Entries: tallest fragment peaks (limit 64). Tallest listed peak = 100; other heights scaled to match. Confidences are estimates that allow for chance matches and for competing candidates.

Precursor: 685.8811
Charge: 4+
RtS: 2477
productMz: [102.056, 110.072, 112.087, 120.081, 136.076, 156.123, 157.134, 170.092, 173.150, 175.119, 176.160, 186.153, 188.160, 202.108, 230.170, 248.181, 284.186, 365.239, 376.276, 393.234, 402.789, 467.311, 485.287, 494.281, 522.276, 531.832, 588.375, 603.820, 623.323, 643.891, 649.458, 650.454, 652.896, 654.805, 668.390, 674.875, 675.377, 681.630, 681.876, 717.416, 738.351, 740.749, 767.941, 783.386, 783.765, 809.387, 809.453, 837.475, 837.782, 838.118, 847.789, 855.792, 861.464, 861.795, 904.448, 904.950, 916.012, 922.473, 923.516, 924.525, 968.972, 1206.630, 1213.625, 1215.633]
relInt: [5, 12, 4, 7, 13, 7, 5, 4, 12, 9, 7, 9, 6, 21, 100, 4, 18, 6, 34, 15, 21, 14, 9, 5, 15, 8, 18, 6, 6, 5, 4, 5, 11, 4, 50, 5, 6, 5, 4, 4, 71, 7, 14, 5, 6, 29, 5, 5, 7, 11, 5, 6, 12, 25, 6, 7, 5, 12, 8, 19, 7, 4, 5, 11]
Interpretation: [TMT6plex]-YETDAIQRTEELEEAK[TMT6plex]K[TMT6plex] - firm
PTMs: a TMT 6/10/11-plex tag on the N-terminus, a TMT 6/10/11-plex tag on K16 and a TMT 6/10/11-plex tag on K17 | Molecular formula: C111[13C]12H201N26[15N]3O40 | Intensity explained: 64% | Bonds covered: 14 of 16 | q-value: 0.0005 | Neutral mass: 2739.495 Da | Residues the ladder does not order: Q7-R8, A15-K16
Matched peaks:
102.056 → immonium E
112.087 → immonium R-NH3
136.076 → immonium Y
230.170 → whole tag
365.239 → a1
376.276 → y1
393.234 → b1
402.789 → y3^2+
467.311 → y4^2+
494.281 → a2
522.276 → b2
531.832 → y5^2+
588.375 → y6^2+
603.820 → b8^2+
623.323 → b3
643.891 → y7-H2O^2+
652.896 → y7^2+
668.390 → y13^3+
681.630 → parent-NH3^4+
681.876 → parent-NH3^4+ isotope
717.416 → y8^2+
738.351 → b4
767.941 → y9^2+
783.386 → b11^2+
809.387 → b5
837.475 → y10-NH3^2+
904.448 → b13^2+
904.950 → b13^2+ isotope
922.473 → b6
968.972 → b14^2+
1206.630 → b8

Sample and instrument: In terms of species, the sample is from Mus musculus. Sample details: strain: C57BL/6 background; material: tibialis anterior muscle; health: mixed: healthy and Duchenne muscular dystrophy models; multiplexed genotypes: wild type, mdx, mdx52 (3 mice each); fraction: IEF fraction 45. The protein sample was treated with trypsin for digestion. Which instrument and fragmentation? Q Exactive and HCD.